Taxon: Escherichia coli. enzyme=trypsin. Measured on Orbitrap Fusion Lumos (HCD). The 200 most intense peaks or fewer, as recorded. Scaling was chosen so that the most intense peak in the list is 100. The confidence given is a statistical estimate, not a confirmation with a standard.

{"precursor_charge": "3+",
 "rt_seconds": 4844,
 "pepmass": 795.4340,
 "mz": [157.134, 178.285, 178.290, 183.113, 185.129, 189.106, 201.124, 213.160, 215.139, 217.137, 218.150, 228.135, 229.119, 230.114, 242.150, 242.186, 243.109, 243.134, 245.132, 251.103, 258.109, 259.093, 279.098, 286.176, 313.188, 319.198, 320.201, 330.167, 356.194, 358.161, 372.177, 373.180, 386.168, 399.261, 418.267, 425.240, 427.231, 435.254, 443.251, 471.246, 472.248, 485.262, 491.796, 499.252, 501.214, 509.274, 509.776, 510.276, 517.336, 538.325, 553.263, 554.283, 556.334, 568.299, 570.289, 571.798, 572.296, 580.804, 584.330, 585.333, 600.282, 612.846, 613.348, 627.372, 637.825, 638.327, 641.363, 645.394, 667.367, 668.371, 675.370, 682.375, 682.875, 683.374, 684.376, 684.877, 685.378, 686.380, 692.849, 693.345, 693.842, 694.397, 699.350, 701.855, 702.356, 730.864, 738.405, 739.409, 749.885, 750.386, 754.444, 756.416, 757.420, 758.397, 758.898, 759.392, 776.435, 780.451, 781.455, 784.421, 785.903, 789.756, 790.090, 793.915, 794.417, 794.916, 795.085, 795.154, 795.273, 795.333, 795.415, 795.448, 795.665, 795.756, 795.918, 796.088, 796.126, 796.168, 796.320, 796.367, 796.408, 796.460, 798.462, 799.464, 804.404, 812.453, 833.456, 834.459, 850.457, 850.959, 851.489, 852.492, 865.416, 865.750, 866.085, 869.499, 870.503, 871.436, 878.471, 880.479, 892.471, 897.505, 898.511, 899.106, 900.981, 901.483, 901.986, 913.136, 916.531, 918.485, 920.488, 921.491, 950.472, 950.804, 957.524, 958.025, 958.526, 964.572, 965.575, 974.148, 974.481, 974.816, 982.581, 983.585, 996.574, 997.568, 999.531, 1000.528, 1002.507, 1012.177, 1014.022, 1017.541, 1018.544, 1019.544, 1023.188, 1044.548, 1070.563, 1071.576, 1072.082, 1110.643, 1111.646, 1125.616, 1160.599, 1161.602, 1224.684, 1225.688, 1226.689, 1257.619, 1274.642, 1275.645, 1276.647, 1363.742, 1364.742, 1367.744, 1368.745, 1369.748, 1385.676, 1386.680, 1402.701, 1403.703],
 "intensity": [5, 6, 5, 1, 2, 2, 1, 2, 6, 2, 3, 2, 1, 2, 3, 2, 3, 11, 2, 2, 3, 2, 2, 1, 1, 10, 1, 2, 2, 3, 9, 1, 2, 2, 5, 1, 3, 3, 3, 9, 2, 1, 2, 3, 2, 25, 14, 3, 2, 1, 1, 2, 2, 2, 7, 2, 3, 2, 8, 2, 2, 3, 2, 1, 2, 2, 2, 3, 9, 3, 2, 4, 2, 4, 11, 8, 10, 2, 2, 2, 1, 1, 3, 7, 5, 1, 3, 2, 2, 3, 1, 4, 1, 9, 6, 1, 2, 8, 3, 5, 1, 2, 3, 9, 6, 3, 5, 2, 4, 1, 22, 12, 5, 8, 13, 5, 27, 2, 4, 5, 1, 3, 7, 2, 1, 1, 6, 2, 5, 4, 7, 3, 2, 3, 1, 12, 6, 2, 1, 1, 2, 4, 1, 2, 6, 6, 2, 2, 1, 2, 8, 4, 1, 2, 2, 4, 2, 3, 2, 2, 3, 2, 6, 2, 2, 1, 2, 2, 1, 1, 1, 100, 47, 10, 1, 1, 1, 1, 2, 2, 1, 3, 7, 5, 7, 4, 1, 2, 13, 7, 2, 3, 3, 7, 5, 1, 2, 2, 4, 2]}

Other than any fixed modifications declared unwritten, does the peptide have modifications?
Yes, list methylation on E12.

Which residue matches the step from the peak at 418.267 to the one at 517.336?
A residue mass of 99.068, that of valine (V), matches the observed gap of 99.069.

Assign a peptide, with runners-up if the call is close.
IEEVLTLALQNE(me)PSGMQVVTAK - 90%

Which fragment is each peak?
218.150 y2 +AK, 319.198 y3 +T, 418.267 y4 +V, 517.336 y5 +V, 645.394 y6 +Q, 776.435 y7 +M, 833.456 y8 +G, 920.488 y9 +S, 1017.541 y10 +P, 509.274 y10^2, 1160.599 y11 +E(me), 580.804 y11^2, 1274.642 y12 +N, 637.825 y12^2, 1402.701 y13 +Q, 701.855 y13^2, 758.397 y14^2 +L, 850.457 y16^2 +LA, 900.981 y17^2 +T, 957.524 y18^2 +L, 243.134 b2 +IE, 372.177 b3 +E, 471.246 b4 +V, 584.330 b5 +L, 798.462 b7 +TL, 869.499 b8 +A, 982.581 b9 +L, 1110.643 b10 +Q, 1224.684 b11 +N, 1367.744 b12 +E(me), 201.124 y2-17, 999.531 y10-18, 571.798 y11-18^2, 572.296 y11-17^2, 1257.619 y12-17, 1385.676 y13-17, 692.849 y13-18^2, 749.885 y14-17^2, 892.471 y17-17^2, 667.367 b6-18, 780.451 b7-18, 851.489 b8-18, 964.572 b9-18, 215.139 a2, 443.251 a4, 556.334 a5, 789.756 precursor-17^3, 157.134 int. LA-28, 185.129 int. LA, 213.160 int. VL, 228.135 int. QV, 229.119 int. EV, 230.114 int. NE(me)-28, 242.150 int. LQ, 243.109 int. QN, 258.109 int. NE(me), 259.093 int. EE, 286.176 int. TLA, 313.188 int. ALQ, 356.194 int. LQN, 358.161 int. EEV, 386.168 int. QNE(me), 399.261 int. LTLA, 427.231 int. ALQN, 499.252 int. LQNE(me), 501.214 int. PSGMQ, 600.282 int. PSGMQV, 320.201 y3 13C, 373.180 b3 13C, 472.248 b4 13C, 509.776 y10^2 13C, 510.276 y10^2 13C2, 585.333 b5 13C, 638.327 y12^2 13C, 668.371 b6-18 13C, 693.345 y13-18^2 13C, 693.842 y13-18^2 13C2, 702.356 y13^2 13C, 750.386 y14-17^2 13C, 758.898 y14^2 13C, 781.455 b7-18 13C, 790.090 precursor-17^3 13C, 799.464 b7 13C, 834.459 y8 13C, 850.959 y16^2 13C, 852.492 b8-18 13C, 870.503 b8 13C, 901.483 y17^2 13C, 901.986 y17^2 13C2, 921.491 y9 13C, 958.025 y18^2 13C, 958.526 y18^2 13C2, 965.575 b9-18 13C, 983.585 b9 13C, 1000.528 y10-18 13C, 1018.544 y10 13C, 1019.544 y10 13C2, 1111.646 b10 13C, 1161.602 y11 13C, 1225.688 b11 13C, 1226.689 b11 13C2, 1275.645 y12 13C, 1276.647 y12 13C2, 1368.745 b12 13C, 1369.748 b12 13C2, 1386.680 y13-17 13C, 1403.703 y13 13C

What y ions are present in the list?
y2, y3, y4, y5, y6, y7, y8, y9, y10, y11, y12, y13, y14, y16, y17 and y18.

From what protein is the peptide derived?
Lon protease (lon, P0A9M0), residues 763 to 784.

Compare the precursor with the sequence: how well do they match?
Computed m/z 795.4296, giving +5.6 ppm error.